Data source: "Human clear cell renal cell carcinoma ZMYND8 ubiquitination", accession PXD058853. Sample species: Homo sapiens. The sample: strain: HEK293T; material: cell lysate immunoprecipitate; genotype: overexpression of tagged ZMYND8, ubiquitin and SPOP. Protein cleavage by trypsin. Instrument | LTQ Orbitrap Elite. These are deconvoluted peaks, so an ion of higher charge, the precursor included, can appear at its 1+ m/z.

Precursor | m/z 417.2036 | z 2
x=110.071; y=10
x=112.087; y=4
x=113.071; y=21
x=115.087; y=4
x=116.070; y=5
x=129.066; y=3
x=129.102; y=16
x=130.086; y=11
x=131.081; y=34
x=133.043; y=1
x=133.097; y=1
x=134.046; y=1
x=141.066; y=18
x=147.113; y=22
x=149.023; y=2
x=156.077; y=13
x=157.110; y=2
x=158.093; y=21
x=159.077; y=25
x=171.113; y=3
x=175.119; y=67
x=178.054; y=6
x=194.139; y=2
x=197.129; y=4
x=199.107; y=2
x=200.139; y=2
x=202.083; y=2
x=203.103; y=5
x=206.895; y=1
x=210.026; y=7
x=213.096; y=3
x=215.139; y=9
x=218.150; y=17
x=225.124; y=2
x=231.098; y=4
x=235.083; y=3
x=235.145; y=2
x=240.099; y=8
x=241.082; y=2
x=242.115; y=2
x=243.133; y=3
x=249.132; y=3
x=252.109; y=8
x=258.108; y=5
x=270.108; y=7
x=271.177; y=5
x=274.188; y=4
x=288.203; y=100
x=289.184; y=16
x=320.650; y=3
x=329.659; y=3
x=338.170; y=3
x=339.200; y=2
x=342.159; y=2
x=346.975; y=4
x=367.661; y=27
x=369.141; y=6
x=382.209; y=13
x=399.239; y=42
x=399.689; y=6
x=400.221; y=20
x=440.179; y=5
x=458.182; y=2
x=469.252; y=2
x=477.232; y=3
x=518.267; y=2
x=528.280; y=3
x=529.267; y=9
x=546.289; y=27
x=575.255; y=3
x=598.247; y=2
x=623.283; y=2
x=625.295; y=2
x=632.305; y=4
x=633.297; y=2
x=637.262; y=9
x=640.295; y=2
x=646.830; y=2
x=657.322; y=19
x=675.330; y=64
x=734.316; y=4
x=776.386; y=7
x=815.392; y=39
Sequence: GTEQEAAK (prob. 0.99)
Intensity explained: 38% | Backbone bonds with an ion: 6 of 7 | Protein match: Thyroid hormone receptor-associated protein 3 (THRAP3, Q9Y2W1) | Position in protein: 661-668 | Taxon: Homo sapiens | Observed mass: 832.393 Da
Marked peaks: 129.10 = y1-18; 130.09 = y1-17; 131.08 = a2; 141.07 = b2-18; 147.11 = y1; 159.08 = b2; 200.14 = y2-18; 218.15 = y2; 270.11 = b3-18; 271.18 = y3-18; 289.18 = y3; 329.66 = y6-17^2+; 338.17 = y6^2+; 400.22 = y4-18; 528.28 = y5-18; 529.27 = y5-17; 546.29 = y5; 598.25 = b6-18; 657.32 = y6-18; 675.33 = y6; 776.39 = y7